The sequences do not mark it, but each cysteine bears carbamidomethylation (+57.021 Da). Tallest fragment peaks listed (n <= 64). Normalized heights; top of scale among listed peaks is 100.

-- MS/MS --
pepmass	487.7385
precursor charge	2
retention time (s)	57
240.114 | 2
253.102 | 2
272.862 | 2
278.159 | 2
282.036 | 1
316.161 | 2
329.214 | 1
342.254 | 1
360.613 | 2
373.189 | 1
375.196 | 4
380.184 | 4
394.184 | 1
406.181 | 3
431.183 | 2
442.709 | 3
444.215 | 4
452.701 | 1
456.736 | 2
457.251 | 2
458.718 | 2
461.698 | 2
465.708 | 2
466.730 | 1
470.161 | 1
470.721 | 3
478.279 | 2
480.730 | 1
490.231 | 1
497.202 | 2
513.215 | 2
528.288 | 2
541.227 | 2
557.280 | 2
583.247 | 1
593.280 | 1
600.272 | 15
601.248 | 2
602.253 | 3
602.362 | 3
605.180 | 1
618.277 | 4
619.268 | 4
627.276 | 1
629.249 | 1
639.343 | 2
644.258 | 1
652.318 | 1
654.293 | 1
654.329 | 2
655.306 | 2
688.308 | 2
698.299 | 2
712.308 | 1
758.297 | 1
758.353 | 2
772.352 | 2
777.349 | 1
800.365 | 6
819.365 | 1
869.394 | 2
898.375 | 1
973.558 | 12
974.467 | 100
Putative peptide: AQREDAER - 98%
Chemical formula: C37H63N15O16 | Monoisotopic mass: 973.4577 Da | Precursor error: +4.8 ppm | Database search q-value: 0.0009 | Source protein: ATP synthase subunit b (atpF, Q9AB66) | Protein positions: 71-78 | Measured neutral mass: 973.462 Da | Order not fixed by the main ion series: A1-R3, A6-E7
Fragment annotation:
- p+, 974.467
- b5+, 600.272
- b7+, 800.365
- y3+, 375.196
- y5+, 619.268
- y5-NH3+, 602.253
- y6-NH3+, 758.353
- y5-H2O+, 601.248
- b6-NH3+, 654.293
- y4+, 490.231
- b5-NH3+, 583.247

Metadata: Derived from Caulobacter vibrioides NA1000. Recorded for this sample: strain: NA1000; material: whole cells. The peptides come from proteins digested with trypsin. The spectra were recorded on timsTOF Pro.